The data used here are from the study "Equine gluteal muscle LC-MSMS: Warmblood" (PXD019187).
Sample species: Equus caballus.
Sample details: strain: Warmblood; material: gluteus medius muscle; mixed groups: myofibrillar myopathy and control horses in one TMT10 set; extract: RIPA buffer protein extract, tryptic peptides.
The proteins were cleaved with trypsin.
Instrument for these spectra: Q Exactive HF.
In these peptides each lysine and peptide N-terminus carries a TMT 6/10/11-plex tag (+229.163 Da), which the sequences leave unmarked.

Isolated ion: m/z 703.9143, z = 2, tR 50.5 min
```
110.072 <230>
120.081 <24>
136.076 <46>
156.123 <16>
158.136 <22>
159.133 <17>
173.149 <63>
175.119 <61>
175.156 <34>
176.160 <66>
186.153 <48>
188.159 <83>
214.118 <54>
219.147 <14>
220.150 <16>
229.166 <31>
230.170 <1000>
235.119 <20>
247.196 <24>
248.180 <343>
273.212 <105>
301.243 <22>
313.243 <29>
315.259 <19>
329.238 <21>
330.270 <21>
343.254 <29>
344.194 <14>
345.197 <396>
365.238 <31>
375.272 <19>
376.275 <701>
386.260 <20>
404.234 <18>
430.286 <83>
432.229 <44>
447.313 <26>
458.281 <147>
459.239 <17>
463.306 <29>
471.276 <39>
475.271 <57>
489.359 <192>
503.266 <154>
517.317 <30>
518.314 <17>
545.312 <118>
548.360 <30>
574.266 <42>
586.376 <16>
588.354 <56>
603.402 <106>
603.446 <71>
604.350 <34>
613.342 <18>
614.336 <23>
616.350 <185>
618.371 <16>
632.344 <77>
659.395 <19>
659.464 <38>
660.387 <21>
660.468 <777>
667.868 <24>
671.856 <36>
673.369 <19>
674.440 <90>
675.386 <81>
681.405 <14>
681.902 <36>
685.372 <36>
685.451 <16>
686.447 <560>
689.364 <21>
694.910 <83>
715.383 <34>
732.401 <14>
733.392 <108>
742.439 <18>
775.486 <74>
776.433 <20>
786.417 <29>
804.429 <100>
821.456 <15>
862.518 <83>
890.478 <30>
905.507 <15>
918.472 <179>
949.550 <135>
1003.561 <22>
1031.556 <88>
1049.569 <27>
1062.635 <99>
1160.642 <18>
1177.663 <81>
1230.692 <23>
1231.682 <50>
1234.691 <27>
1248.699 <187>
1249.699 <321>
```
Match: DLSSTANLK
Probability correct: 0.99
Alternatives: none close
Modifications: only the fixed ones | Formula: C55[13C]8H109N13[15N]2O20 | Theoretical neutral mass: 1405.8182 Da | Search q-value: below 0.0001 | Protein: Titin (TTN, A0A5F5PKC5) | Residues whose order the peaks leave open: none
Annotated peaks:
intact tag	230.170
b1	345.197
y1	376.275
a2	430.286
b2	458.281
y2	489.359
a3	517.317
b3	545.312
y3-NH3	586.376
y3	603.402
a4	604.350
b4-H2O	614.336
b4	632.344
y4	674.440
p-H2O++	694.910
b5-H2O	715.383
b5	733.392
y5	775.486
a6	776.433
b6-H2O	786.417
b6	804.429
y6	862.518
a7	890.478
b7	918.472
y7	949.550
a8	1003.561
b8	1031.556
y8	1062.635